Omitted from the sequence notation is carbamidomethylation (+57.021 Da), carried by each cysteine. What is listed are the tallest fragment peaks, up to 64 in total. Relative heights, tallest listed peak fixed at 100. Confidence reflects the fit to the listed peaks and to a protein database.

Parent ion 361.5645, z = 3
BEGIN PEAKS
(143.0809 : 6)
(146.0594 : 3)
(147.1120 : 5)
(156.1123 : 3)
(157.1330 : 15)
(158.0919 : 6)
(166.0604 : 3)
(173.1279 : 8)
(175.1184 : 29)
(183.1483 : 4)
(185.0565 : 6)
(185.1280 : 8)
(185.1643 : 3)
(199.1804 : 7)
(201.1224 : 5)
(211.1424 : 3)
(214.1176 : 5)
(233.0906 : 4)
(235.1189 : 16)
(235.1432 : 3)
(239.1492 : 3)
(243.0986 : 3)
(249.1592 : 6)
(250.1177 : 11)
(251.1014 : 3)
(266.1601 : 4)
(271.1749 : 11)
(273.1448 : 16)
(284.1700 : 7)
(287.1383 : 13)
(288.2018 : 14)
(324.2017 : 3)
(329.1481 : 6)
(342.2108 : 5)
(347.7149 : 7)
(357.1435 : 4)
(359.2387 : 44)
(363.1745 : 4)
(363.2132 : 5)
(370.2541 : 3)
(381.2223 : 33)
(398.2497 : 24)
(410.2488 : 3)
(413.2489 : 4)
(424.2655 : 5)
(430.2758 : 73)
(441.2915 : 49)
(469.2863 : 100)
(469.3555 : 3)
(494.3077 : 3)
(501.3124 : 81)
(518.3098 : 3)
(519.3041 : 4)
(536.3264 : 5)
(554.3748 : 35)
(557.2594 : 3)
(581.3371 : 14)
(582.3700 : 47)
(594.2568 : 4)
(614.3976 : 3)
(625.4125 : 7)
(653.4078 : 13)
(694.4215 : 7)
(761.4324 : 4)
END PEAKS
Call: RALGALAAALR
Chance of being right: 99%
Other possibilities: nothing close
Calculated mass: 1081.6720 Da; Intensity explained: 74%; Bond coverage: 7 of 10; Species: Homo sapiens
Annotation:
BEGIN PEAKS
(143.0809 : 6) "internal-AA"
(146.0594 : 3) "?"
(147.1120 : 5) "?"
(156.1123 : 3) "?"
(157.1330 : 15) "internal-AL-CO"
(158.0919 : 6) "y1-NH3"
(166.0604 : 3) "?"
(173.1279 : 8) "?"
(175.1184 : 29) "y1"
(183.1483 : 4) "?"
(185.0565 : 6) "?"
(185.1280 : 8) "internal-AL"
(185.1643 : 3) "?"
(199.1804 : 7) "?"
(201.1224 : 5) "?"
(211.1424 : 3) "?"
(214.1176 : 5) "internal-AAA"
(233.0906 : 4) "?"
(235.1189 : 16) "?"
(235.1432 : 3) "?"
(239.1492 : 3) "?"
(243.0986 : 3) "?"
(249.1592 : 6) "?"
(250.1177 : 11) "?"
(251.1014 : 3) "?"
(266.1601 : 4) "?"
(271.1749 : 11) "y2-NH3"
(273.1448 : 16) "?"
(284.1700 : 7) "?"
(287.1383 : 13) "?"
(288.2018 : 14) "y2"
(324.2017 : 3) "b3-NH3"
(329.1481 : 6) "?"
(342.2108 : 5) "y3-NH3"
(347.7149 : 7) "?"
(357.1435 : 4) "?"
(359.2387 : 44) "y3"
(363.1745 : 4) "?"
(363.2132 : 5) "y8-NH3²⁺"
(370.2541 : 3) "a4"
(381.2223 : 33) "b4-NH3"
(398.2497 : 24) "b4"
(410.2488 : 3) "?"
(413.2489 : 4) "y4-NH3"
(424.2655 : 5) "?"
(430.2758 : 73) "y4"
(441.2915 : 49) "a5"
(469.2863 : 100) "b5"
(469.3555 : 3) "?"
(494.3077 : 3) "?"
(501.3124 : 81) "y5"
(518.3098 : 3) "?"
(519.3041 : 4) "?"
(536.3264 : 5) "?"
(554.3748 : 35) "a6"
(557.2594 : 3) "?"
(581.3371 : 14) "?"
(582.3700 : 47) "b6"
(594.2568 : 4) "?"
(614.3976 : 3) "y6"
(625.4125 : 7) "a7"
(653.4078 : 13) "b7"
(694.4215 : 7) "?"
(761.4324 : 4) "?"
END PEAKS

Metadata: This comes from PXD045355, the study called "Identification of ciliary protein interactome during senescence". The sample was obtained from Homo sapiens. The sample: strain: RPTEC/TERT1; material: renal proximal tubular epithelial cells; genotype: APEX2 only; extract: streptavidin enrichment of biotinylated proteins. Protease for the digest: trypsin. The mass spectrometer used for acquisition was Q Exactive.